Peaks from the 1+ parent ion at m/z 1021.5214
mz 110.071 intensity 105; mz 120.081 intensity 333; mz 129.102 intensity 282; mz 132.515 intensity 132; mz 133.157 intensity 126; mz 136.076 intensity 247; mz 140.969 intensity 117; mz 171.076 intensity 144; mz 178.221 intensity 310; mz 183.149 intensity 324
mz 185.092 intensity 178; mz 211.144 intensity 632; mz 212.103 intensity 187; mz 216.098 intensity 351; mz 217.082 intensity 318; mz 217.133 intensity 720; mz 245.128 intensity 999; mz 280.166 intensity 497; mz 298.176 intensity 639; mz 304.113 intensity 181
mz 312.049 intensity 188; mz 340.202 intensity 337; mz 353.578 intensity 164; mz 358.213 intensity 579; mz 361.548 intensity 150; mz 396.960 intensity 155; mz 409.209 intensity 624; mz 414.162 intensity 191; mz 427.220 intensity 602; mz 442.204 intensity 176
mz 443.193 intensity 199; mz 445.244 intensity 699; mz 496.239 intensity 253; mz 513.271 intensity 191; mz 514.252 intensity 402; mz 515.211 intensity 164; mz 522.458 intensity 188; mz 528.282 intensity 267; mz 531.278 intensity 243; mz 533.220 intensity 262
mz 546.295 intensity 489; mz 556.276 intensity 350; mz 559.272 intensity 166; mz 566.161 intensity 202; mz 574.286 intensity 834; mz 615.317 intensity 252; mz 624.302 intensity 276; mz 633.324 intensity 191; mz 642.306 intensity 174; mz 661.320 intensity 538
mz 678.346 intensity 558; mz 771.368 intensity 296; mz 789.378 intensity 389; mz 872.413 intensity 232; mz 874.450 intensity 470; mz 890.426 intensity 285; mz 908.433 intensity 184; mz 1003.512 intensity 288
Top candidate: FPLSESQTL
Reliability: confident
Also possible: none found
Mods: none | Theoretical neutral mass: 1020.5128 Da | Precursor mass error: +1.3 ppm | Matched intensity: 54% | Cleavages seen: 8 of 8 | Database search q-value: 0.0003 | Residues whose order the peaks leave open: none
What each peak is: 874.450 -> y8, 245.128 -> b2, 358.213 -> b3, 445.244 -> b4, 574.286 -> b5, 661.320 -> b6, 789.378 -> b7, 890.426 -> b8, 559.272 -> y5-H2O, 556.276 -> b5-H2O, 771.368 -> b7-H2O, 872.413 -> b8-H2O, 217.133 -> a2, 546.295 -> a5, 633.324 -> a6, 1003.512 -> prec-H2O, 280.166 -> internal PLS-H2O, 298.176 -> internal PLS, 304.113 -> internal SES, 427.220 -> internal PLSE, 514.252 -> internal PLSES, 642.306 -> internal PLSESQ, 120.081 -> F immonium

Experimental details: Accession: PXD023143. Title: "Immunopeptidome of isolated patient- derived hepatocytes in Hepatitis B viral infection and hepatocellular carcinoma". Taxonomy: Homo sapiens. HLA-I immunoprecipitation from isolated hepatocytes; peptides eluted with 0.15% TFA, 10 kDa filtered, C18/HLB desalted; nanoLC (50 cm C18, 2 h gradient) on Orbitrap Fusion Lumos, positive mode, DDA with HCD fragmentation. Sample details: extract: HLA-I bound peptides (immunoprecipitation). Digestion: none; peptides measured without protease treatment. These are HCD spectra acquired on Orbitrap Fusion Lumos.